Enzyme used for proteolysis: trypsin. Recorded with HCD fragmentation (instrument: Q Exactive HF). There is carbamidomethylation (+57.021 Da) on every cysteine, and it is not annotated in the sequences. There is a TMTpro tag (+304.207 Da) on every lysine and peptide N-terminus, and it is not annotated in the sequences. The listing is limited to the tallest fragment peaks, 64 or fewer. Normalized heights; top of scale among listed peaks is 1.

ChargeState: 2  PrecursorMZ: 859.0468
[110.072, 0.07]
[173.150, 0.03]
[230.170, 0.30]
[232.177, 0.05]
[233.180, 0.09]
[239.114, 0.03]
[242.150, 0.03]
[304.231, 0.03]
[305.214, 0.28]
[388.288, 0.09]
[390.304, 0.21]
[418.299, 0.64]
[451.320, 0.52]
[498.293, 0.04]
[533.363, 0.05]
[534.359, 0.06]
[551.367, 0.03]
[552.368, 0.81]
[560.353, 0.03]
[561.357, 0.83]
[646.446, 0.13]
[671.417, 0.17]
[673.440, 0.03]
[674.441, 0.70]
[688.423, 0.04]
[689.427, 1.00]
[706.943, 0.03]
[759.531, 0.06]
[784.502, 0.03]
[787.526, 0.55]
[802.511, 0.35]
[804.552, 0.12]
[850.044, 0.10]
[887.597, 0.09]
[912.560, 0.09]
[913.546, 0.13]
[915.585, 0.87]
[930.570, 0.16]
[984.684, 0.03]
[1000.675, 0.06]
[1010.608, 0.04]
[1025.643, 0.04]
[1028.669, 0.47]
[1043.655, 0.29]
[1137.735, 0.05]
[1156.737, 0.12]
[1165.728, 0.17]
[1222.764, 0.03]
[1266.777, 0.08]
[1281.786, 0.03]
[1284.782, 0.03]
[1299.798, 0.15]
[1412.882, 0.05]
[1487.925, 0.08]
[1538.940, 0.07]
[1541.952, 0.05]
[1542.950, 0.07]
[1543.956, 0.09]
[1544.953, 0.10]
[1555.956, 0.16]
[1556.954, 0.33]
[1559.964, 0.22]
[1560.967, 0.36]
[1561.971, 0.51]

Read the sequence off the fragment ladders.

The uncharged mass of the precursor at m/z 859.0468 (2+) is 1716.079 Da.

In the y series, reading runs from the C-terminus and begins at water plus a proton (19.018):
y1 451.320: +432.302 = K(+304.21)
y2 552.368: +101.048 = T
y3 689.427: +137.059 = H
y4 802.511: +113.084 = L/I
y5 930.570: +128.059 = Q
y6 1043.655: +113.085 = L/I
y7 1156.737: +113.082 = L/I
y8 1299.798: +143.061 = E(+14.02)
Interval from the last y ion to the full peptide (MH+): 417.29 = L/I with the terminal +304.21

The b series goes from the N-terminus, and its starting value is a proton (1.007):
b1 418.299: +417.292 = L/I with the terminal +304.21
b2 561.357: +143.058 = E(+14.02)
b3 674.441: +113.084 = L/I
b4 787.526: +113.085 = L/I
b5 915.585: +128.059 = Q
b6 1028.669: +113.084 = L/I
b7 1165.728: +137.059 = H
b8 1266.777: +101.049 = T
From the last b ion to the whole peptide (MH+ - H2O): 432.30 = K(+304.21)

Match: LE[Methyl]ILQIHTK, calculated mass 1716.079 Da. The masses do not tell L from I, so that choice is not read from the ladders.

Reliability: very likely
Assignments:
ion	m/z
immonium H	110.072
internal-HT	239.114
internal-LQ	242.150
intact tag	305.214
a1	390.304
b1	418.299
y1	451.320
internal-E[Methyl]ILQ	498.293
a2	533.363
y2-H2O	534.359
y2	552.368
b2	561.357
a3	646.446
y3-H2O	671.417
b3	674.441
y3	689.427
a4	759.531
y4-H2O	784.502
b4	787.526
y4	802.511
precursor-H2O²⁺	850.044
y5-H2O	912.560
y5-NH3	913.546
b5	915.585
y5	930.570
a6	1000.675
y6-H2O	1025.643
b6	1028.669
y6	1043.655
a7	1137.735
y7	1156.737
b7	1165.728
b8	1266.777
y8-H2O	1281.786
y8	1299.798